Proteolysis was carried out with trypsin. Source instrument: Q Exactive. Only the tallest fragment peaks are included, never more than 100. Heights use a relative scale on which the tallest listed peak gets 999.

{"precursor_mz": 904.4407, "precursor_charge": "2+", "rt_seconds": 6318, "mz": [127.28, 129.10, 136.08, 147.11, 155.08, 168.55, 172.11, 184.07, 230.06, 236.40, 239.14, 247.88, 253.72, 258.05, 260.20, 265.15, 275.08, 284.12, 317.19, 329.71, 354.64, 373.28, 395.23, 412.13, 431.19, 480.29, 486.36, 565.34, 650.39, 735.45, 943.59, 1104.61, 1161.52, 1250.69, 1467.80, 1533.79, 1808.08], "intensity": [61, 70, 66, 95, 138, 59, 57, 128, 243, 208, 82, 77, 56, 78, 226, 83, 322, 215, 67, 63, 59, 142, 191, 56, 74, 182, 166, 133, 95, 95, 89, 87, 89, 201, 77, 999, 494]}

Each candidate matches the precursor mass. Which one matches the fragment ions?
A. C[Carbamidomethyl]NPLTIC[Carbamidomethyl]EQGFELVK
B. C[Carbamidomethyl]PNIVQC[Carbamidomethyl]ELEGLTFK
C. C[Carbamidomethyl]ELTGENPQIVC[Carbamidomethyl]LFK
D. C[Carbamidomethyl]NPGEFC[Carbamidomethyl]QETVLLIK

D - C[Carbamidomethyl]NPGEFC[Carbamidomethyl]QETVLLIK.

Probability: 0.99
Explained peaks:
129.10	y1-H2O
147.11	y1
155.08	internal-PG
258.05	b2-NH3
260.20	y2
275.08	b2
284.12	internal-PGE
373.28	y3
412.13	b4-NH3
431.19	internal-PGEF
486.36	y4
943.59	y8
1250.69	y10
1533.79	y13